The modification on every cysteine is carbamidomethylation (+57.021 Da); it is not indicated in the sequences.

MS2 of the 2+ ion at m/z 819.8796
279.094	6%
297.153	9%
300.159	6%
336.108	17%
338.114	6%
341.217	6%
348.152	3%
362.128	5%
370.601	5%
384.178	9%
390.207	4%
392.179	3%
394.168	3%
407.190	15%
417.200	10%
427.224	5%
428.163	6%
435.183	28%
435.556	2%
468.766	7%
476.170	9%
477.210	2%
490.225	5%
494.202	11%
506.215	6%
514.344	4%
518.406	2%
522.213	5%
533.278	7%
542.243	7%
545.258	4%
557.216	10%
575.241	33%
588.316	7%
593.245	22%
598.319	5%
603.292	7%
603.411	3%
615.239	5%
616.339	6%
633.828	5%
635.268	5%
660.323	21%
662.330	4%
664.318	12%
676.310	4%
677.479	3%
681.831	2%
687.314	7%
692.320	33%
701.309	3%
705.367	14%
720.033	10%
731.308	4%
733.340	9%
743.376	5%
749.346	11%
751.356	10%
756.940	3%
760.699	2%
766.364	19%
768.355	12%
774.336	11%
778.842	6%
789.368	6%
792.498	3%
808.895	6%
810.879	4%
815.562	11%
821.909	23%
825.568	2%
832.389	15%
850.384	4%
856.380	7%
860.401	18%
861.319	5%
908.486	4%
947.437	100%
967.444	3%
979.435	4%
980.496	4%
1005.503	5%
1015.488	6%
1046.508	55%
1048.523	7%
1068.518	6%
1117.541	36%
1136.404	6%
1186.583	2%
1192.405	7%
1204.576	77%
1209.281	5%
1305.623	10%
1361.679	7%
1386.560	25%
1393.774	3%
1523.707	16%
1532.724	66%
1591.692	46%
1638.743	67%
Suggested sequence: DYGVSAVSAEDAEAVR
Assignment confidence: near certain, 99%
Mods: none
Monoisotopic mass: 1637.7533 Da
Precursor mass error: -5.3 ppm
Intensity explained: 47%
Backbone bonds with an ion: 9 of 15
Source protein: glucokinase (PDIGIT_LOCUS12533, A0A9W4UNE0)
Residues: 521-536
Species: Periconia digitata
Neutral mass: 1637.745 Da
Stretches of unproven order: G3-V4, D11-R16
Assignments: 947.437 y9, 1204.576 y12, 1638.743 p, 1046.508 y10, 1117.541 y11, 575.241 b6-H2O, 692.320 b7, 435.183 b4, 593.245 b6, 660.323 y6, 860.401 y8, 1523.707 y15, 832.389 b9-H2O, 407.190 a4, 279.094 b2, 789.368 y7, 522.213 b5, 810.879 p-H2O^2, 979.435 b10, 850.384 b9

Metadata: The analysed material came from Periconia digitata. Experimental condition: strain: Y3 (CNCM I-4278); material: mycelium. For digestion, trypsin was used. The instrument in this experiment was timsTOF Pro.